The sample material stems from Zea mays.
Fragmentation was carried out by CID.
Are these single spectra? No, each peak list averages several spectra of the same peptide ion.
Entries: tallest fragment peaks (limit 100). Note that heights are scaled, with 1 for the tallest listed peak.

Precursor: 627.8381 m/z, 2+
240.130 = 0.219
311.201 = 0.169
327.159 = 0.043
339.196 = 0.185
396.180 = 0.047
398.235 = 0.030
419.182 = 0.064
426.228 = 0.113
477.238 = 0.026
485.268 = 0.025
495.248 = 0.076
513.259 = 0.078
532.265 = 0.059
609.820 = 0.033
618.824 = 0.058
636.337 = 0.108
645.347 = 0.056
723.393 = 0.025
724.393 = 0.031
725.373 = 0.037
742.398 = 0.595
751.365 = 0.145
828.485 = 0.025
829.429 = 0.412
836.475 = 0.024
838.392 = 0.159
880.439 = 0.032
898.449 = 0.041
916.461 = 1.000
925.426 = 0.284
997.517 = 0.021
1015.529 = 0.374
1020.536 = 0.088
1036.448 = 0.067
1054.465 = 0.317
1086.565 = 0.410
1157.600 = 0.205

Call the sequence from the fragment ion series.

Precursor m/z 627.8381, charge 2+, neutral mass 1253.662 Da.

Starting from water plus a proton (19.018), the y series reads from the C-terminus:
y 419.182: +400.164 = an unread stretch
y 532.265: +113.083 = L/I
y 645.347: +113.082 = L/I
y 742.398: +97.051 = P
y 829.429: +87.031 = S
y 916.461: +87.032 = S
y 1015.529: +99.068 = V
y 1086.565: +71.036 = A
y 1157.600: +71.035 = A
From the final y ion to the whole peptide (MH+): 97.07 = P

Beginning at a proton (1.007), read the b ions from the N-terminus:
b 240.130: +239.123 = an unread stretch
b 339.196: +99.066 = V
b 426.228: +87.032 = S
b 513.259: +87.031 = S
b 723.393: +210.134 = a gap (could be L/I + P, in either order)
b 836.475: +113.082 = L/I
Going from the last b ion to the whole peptide (MH+ minus water): 400.18 = an unread stretch

Together the steps give PAAVSSPLL<400.164>, with each open stretch written as its mass. L is written for L/I.

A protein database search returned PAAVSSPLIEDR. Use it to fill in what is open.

The gap of 400.164 is EDR, calculated 400.171.
Total: 1253.662 Da calculated, 1253.662 Da from the precursor.

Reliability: 99%
Fragment annotation:
240.130: b3
311.201: a4
339.196: b4
398.235: a5
419.182: y3
426.228: b5
485.268: a6
495.248: b6-H2O
513.259: b6
532.265: y4
618.824: precursor-H2O++
645.347: y5
723.393: b8
724.393: y6-H2O
725.373: y6-NH3
742.398: y6
829.429: y7
836.475: b9
898.449: y8-H2O
916.461: y8
997.517: y9-H2O
1015.529: y9
1086.565: y10
1157.600: y11